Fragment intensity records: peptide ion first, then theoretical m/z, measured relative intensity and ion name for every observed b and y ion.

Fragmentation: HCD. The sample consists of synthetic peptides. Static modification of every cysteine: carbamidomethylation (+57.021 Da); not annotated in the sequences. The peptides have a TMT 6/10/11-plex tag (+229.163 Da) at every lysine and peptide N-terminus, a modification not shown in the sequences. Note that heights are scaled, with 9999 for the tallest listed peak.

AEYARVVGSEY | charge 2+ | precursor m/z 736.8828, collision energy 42
593.313 | 9999 b3
430.250 | 7626 b2
664.350 | 5932 b4
410.729 | 3899 b5(2+)
301.207 | 3051 b1
1043.516 | 2712 y9
880.452 | 2541 y8
182.081 | 2033 y1
1172.558 | 1017 y10
809.415 | 678 y7
538.309 | 508 b8(2+)
581.825 | 508 b9(2+)
820.451 | 508 b5
460.264 | 339 b6(2+)
509.798 | 339 b7(2+)
311.124 | 170 y2
919.520 | 170 b6
1075.610 | 170 b8

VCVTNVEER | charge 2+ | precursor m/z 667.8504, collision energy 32
304.162 | 9999 y2
175.119 | 6201 y1
329.239 | 3899 b1
1031.539 | 3899 b7
1006.462 | 3100 y8
803.428 | 2500 b5
588.338 | 1700 b3
902.497 | 1700 b6
489.269 | 1600 b2
1160.582 | 1600 b8
689.385 | 1100 b4
747.363 | 1000 y6
846.432 | 700 y7
433.204 | 300 y3
532.273 | 300 y4

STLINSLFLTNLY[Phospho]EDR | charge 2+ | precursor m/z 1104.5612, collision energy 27
175.119 | 9999 y1
644.418 | 9398 b4
958.577 | 6401 b7
531.334 | 6298 b3
990.393 | 5497 y7
1250.545 | 5297 y9
758.461 | 4899 b5
1218.729 | 4199 b9
1564.704 | 4199 y12
418.250 | 3300 b2
845.493 | 3200 b6
290.146 | 2800 y2
889.345 | 2700 y6
317.202 | 2500 b1
1450.661 | 2400 y11
1319.777 | 2099 b10
662.218 | 1700 y4
775.302 | 1600 y5
1677.788 | 1500 y13
419.188 | 1400 y3
1433.820 | 900 b11
1546.904 | 900 b12
1790.872 | 800 y14

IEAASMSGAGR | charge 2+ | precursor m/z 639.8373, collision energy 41
175.119 | 9999 y1
701.403 | 9701 b5
614.371 | 7900 b4
472.297 | 7597 b2
936.420 | 7402 y10
807.378 | 7201 y9
343.254 | 5600 b1
543.334 | 5497 b3
736.341 | 2700 y8
976.497 | 2500 b8
665.304 | 2400 y7
447.231 | 2099 y5
832.444 | 2099 b6
360.199 | 1899 y4
232.140 | 1800 y2
919.476 | 1700 b7
578.271 | 1600 y6
303.178 | 1100 y3
1047.534 | 800 b9

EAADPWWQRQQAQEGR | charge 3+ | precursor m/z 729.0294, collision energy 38
785.387 | 9999 y12(2+)
616.314 | 8197 b4
232.140 | 2099 y2
359.213 | 1000 b1
175.119 | 800 y1
501.287 | 800 b3
430.250 | 700 b2
713.367 | 500 b5
816.396 | 500 y7
899.446 | 500 b6
560.279 | 400 y5
361.183 | 300 y3
688.337 | 300 y6
489.242 | 200 y4
643.821 | 200 y10(2+)
813.405 | 200 b11(2+)
913.938 | 200 y15(2+)
550.781 | 100 y9(2+)
685.346 | 100 b9(2+)
736.861 | 100 y11(2+)
848.923 | 100 b12(2+)
912.953 | 100 b13(2+)
977.474 | 100 b14(2+)

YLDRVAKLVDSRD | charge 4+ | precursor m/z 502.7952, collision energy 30
544.668 | 9999 b10(3+)
377.178 | 4138 y3
463.279 | 1723 y10(3+)
389.226 | 690 b4(2+)
506.318 | 690 b2
621.345 | 690 b3
566.830 | 345 y8(2+)
616.364 | 345 y9(2+)